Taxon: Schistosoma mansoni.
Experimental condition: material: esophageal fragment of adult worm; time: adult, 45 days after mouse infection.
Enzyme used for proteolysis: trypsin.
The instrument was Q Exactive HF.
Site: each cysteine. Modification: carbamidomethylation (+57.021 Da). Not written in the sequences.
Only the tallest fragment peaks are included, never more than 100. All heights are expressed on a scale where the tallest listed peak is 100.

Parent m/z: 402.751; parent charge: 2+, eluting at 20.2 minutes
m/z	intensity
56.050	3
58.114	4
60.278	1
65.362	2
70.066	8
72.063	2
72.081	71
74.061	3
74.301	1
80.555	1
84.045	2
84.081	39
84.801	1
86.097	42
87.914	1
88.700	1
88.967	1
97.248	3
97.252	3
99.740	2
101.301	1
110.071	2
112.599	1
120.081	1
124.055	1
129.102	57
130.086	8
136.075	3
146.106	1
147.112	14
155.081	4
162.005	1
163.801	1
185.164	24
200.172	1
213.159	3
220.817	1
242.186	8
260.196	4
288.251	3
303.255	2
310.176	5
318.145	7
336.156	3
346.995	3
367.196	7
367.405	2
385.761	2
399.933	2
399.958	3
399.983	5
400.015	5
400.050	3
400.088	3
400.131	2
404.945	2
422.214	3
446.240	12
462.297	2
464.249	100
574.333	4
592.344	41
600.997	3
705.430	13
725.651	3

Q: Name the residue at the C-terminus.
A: That is lysine (K).

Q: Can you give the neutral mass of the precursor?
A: First m/z − 1.00728, then × 2: 803.487 Da.

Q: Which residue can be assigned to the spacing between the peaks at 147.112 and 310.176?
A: Measured gap 163.064 versus residue mass 163.063: a match to tyrosine (Y).

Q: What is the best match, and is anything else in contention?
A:
1) VLKPGYK, very strong

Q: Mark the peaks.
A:
imm. P 70.066
imm. V 72.081
imm. K-NH3 84.081
imm. L/I 86.097
y1-H2O 129.102
y1-NH3 130.086
imm. Y 136.075
y1 147.112
int. PG 155.081
a2 185.164
b2 213.159
int. LK 242.186
y2 310.176
int. PGY 318.145
y3 367.196
y4-H2O 446.240
y4 464.249
y5 592.344
y6 705.430

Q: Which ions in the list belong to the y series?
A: y1, y2, y3, y4, y5 and y6.

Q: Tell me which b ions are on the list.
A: b2.

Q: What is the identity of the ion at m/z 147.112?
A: m/z 147.112, ion y1, the last residue (K), charge 1+.